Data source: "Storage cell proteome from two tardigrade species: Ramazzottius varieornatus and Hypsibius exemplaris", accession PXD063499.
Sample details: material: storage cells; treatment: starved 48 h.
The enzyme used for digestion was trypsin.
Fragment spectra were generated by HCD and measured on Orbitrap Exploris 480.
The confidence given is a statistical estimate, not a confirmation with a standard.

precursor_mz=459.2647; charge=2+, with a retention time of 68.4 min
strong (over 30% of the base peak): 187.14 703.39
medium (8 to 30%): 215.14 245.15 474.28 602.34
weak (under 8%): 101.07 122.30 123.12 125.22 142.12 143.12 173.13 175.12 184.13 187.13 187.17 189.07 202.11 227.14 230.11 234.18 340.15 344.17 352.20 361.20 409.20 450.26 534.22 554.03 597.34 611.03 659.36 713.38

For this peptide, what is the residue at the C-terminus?
R = arginine.

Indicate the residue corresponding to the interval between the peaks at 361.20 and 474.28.
With a residue mass of 113.08, leucine or isoleucine (L/I) matches the gap of 113.08.

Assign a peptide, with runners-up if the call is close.
TITQLWR
Match probability: 98%
Not ruled out: none close

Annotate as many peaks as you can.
{"187.14": "a2", "703.39": "y5", "474.28": "y3", "215.14": "b2", "602.34": "y4", "175.12": "y1", "230.11": "TQ internal", "101.07": "Q immonium", "344.17": "y2-NH3", "361.20": "y2", "352.20": "y5²⁺", "450.26": "p-H2O²⁺"}

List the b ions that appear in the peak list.
b2.